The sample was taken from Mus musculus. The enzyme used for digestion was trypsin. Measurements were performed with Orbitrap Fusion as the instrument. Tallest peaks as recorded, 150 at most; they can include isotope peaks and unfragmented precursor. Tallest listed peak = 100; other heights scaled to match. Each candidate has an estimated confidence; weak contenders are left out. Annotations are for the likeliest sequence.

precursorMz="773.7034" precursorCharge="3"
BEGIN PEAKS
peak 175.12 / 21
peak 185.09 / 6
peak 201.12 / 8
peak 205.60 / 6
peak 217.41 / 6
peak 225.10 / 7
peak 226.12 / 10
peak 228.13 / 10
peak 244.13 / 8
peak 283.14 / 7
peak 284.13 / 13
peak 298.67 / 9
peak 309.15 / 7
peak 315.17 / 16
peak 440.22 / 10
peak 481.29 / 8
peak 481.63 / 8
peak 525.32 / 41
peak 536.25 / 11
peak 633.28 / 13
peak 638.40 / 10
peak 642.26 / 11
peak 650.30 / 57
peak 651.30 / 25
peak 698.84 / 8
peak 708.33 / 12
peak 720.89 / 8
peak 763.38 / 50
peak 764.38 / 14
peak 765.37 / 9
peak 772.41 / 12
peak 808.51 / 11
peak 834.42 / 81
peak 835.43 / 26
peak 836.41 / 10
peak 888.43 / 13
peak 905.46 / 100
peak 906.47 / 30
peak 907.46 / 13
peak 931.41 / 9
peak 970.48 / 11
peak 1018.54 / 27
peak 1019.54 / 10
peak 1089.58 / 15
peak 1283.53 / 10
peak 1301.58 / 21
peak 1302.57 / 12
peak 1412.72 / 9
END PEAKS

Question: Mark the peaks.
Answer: y1 (175.12) | y4 (536.25) | y5 (650.30) | y6 (763.38) | y7 (834.42) | y8 (905.46) | y9 (1018.54) | y10 (1089.58) | b2 (244.13) | b3 (315.17) | b12 (1301.58) | y5-NH3 (633.28) | y8-NH3 (888.43) | b2-H2O (226.12) | internal LN (228.13) | y5 iso1 (651.30) | y6 iso1 (764.38) | y7 iso1 (835.43) | y8 iso1 (906.47) | y8 iso2 (907.46) | y9 iso1 (1019.54)

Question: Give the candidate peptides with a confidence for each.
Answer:
- DKAPGQLEC(cm)ETAIAALNSC(cm)LR: 99%